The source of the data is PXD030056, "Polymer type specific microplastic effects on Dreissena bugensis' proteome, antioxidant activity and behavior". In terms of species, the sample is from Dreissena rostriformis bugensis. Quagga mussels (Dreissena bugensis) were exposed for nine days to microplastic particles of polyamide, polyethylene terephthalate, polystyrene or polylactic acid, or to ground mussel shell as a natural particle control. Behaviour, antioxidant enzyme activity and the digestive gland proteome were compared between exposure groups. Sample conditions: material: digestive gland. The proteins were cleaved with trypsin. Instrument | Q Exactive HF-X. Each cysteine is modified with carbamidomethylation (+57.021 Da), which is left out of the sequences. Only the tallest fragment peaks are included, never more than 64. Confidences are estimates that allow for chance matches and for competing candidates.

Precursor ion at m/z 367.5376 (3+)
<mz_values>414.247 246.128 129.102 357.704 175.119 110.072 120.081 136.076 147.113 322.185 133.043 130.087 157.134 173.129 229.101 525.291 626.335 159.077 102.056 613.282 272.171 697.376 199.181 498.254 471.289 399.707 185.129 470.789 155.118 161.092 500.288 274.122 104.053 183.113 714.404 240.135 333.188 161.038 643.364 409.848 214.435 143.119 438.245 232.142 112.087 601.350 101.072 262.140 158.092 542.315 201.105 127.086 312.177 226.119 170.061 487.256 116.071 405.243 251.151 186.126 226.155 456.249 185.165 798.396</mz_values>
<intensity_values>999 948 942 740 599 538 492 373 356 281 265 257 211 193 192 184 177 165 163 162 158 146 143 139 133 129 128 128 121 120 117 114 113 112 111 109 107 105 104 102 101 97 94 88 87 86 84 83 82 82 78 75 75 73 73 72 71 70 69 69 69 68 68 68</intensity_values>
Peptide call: CLIATGGRPR
Confidence: 99%
Monoisotopic mass: 1099.5920 Da
Precursor mass error: -1.0 ppm
Cleavages seen: 7 of 9
Protein: FAD/NAD(P)-binding domain-containing protein (DPMN_108147, A0A9D4K8C9)
Precursor neutral mass: 1099.591 Da
Fragment ions:
175.12  y1
272.17  y2
542.32  y5
643.36  y6
322.19  y6++
714.40  y7
357.70  y7++
414.25  y8++
470.79  y9++
274.12  b2
158.09  y1-NH3
525.29  y5-NH3
626.34  y6-NH3
697.38  y7-NH3
405.24  y8-H2O++
133.04  a1
246.13  a2
157.13  IA-CO internal
159.08  TG internal
185.13  IA internal
112.09  Imm-R-NH3
471.29  y9++ 13C